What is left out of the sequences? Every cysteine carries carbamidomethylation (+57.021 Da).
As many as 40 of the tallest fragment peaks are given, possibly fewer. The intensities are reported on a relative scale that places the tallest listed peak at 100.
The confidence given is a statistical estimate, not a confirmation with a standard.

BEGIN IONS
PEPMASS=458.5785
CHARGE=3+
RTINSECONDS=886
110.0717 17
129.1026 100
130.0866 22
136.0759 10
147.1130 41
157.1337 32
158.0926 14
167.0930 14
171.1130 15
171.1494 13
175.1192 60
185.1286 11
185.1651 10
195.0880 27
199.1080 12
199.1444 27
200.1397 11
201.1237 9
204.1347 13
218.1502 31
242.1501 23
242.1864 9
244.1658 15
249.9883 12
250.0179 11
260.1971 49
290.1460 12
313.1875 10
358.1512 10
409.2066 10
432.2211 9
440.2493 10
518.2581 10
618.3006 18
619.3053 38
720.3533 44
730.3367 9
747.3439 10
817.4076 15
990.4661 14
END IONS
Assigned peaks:
y1 +R 175.12
y3 +QE 432.22
y4 +W 618.30
y5 +E 747.34
y7 +DK 990.47
b2 +AL 185.13
y1-NH3 158.09
a2 157.13
Best match: ALAKDKEWQER
Est. probability: 0.99
Chemical formula: C60H96N18O19
Calculated mass: 1372.7099 Da
Error: +2.7 ppm
Bonds covered: 6 of 10
Protein match: Protein NipSnap homolog 3B (Nipsnap3b, Q9CQE1)
Order taken from the database: A1-L2, A3-K4, D5-K6, Q9-E10

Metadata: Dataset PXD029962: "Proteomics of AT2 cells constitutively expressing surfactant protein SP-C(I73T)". Source species: Mus musculus. Protease used: trypsin. Spectra from Q Exactive HF, fragmentation method HCD.